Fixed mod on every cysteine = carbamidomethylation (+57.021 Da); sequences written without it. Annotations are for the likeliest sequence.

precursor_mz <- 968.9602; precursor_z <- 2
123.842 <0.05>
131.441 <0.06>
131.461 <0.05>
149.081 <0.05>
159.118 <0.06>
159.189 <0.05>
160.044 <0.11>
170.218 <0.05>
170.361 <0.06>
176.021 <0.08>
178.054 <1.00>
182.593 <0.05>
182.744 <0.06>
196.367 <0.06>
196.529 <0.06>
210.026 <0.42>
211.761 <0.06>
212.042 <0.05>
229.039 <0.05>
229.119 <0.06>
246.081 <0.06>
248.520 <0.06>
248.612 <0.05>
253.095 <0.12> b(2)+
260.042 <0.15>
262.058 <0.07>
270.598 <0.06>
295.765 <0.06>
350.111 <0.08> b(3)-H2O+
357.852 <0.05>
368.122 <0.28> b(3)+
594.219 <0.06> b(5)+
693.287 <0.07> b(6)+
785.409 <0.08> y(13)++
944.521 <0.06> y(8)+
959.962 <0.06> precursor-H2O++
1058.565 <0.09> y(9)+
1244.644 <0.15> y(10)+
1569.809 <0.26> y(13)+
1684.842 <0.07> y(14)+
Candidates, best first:
#1 HDDPEVWNAIQEEAKR [90%]
Intensity explained: 31% | Bond coverage: 6 of 15 | Protein match: Serine hydroxymethyltransferase (glyA, A0A2C9CE24) | Taxon: Kuenenia stuttgartiensis

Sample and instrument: The sample material stems from Candidatus Kuenenia stuttgartensis. Proteolysis: trypsin. Fragmentation was carried out by HCD, with Orbitrap Fusion as the instrument.